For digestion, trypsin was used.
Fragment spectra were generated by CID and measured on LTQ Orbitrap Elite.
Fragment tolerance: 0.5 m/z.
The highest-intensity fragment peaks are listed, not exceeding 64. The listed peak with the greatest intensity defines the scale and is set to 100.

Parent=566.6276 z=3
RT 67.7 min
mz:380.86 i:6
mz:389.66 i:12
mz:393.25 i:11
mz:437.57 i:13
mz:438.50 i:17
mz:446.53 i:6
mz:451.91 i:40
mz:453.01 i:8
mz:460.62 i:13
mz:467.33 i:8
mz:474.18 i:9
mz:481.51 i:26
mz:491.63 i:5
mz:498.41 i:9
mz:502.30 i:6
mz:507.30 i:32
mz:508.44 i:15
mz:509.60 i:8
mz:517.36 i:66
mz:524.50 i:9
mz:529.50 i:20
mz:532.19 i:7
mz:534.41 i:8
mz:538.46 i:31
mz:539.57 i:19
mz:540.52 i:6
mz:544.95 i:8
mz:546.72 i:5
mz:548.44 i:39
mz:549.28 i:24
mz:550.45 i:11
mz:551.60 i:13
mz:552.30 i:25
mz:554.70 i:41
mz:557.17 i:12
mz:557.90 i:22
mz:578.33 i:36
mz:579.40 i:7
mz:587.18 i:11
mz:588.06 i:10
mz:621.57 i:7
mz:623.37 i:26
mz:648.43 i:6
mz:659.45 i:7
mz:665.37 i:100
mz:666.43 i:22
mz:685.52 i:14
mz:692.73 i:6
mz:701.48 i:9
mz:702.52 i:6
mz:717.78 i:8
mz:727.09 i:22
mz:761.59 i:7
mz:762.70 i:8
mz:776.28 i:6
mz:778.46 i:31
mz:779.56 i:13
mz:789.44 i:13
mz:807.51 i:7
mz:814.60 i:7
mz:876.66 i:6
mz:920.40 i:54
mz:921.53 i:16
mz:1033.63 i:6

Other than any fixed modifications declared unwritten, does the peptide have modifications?
Yes. Modification entry: oxidation on M1.

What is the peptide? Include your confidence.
{"M[Oxidation]YQIAPSILSANFAR": 0.99}

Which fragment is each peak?
y7-H2O^2 380.86
y7^2 389.66
y3 393.25
y8^2 446.53
b8-H2O^2 451.91
y4 507.30
y4+i 508.44
b9^2 517.36
y10-H2O^2 529.50
y10^2 538.46
b4 552.30
y5 578.33
y5+i 579.40
b5 623.37
y6-NH3 648.43
y6 665.37
y6+i 666.43
y13-H2O^2 685.52
b13^2 727.09
b14^2 762.70
y7 778.46
y7+i 779.56
b7-H2O 789.44
b7 807.51
b8 920.40
b8+i 921.53
b9 1033.63

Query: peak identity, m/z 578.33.
The peak at m/z 578.33 is the ion y5, which here means the last 5 residues (ANFAR), charge 1+.

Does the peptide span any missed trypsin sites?
None.

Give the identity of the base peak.
m/z 665.37 is labelled y6, which refers to the last 6 residues (SANFAR), charge 1+.